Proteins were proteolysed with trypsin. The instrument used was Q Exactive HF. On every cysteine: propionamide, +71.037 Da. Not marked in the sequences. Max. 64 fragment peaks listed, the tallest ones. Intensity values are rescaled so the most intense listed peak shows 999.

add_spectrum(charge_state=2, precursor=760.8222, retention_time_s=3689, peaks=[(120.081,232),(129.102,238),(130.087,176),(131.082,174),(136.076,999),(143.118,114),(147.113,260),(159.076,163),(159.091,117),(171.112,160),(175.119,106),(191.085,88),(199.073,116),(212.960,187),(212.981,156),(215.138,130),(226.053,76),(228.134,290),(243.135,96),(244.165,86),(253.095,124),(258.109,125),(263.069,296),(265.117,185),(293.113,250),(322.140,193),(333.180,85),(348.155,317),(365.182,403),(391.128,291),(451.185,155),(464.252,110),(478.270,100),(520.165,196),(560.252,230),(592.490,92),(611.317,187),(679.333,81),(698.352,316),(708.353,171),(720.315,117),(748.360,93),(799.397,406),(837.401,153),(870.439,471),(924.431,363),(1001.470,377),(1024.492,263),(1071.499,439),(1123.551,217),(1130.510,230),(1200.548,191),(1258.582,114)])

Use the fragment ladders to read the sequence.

A neutral mass of 1519.630 Da follows from the precursor at m/z 760.8222 with charge 2+.

y ladder as read from the C-terminus, with water plus a proton (19.018) as the base:
y1 147.113: +128.095 = K
y(n) 365.182: +218.069 = maybe A + M(+15.99), or M + S; order not shown
y(n) 464.252: +99.070 = V
y(n) 611.317: +147.065 = F
y(n) 698.352: +87.035 = S
y(n) 799.397: +101.045 = T
y(n) 870.439: +71.042 = A
y(n) 1001.470: +131.031 = M
y(n) 1130.510: +129.040 = E
y(n) 1258.582: +128.072 = Q
Final y -> MH+: 262.06 = maybe D + M(+15.99); order not shown

b-ion series, N-terminus onward, starting at 1.007 (a proton):
b2 263.069: +262.062 = maybe D + M(+15.99), or M + M; order not shown
b3 391.128: +128.059 = Q
b4 520.165: +129.037 = E

Together the steps give [gap 262.062]QEMATSFV[gap 218.069]K, with each open stretch written as its mass.

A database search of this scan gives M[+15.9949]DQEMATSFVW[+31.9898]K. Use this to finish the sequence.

M[+15.9949]D accounts for the 262.062 gap (calc. 262.062).
W[+31.9898] accounts for the 218.069 gap (calc. 218.069).
The peptide's calculated mass is 1519.632 Da.

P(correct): 0.90
Annotated peaks: 120.081 = imm(F); 129.102 = y1-H2O; 130.087 = y1-NH3; 147.113 = y1; 159.091 = imm(W); 199.073 = b2-CH4SO; 263.069 = b2; 348.155 = y2-NH3; 365.182 = y2; 391.128 = b3; 464.252 = y3; 520.165 = b4; 611.317 = y4; 698.352 = y5; 799.397 = y6; 870.439 = y7; 1001.470 = y8; 1130.510 = y9; 1258.582 = y10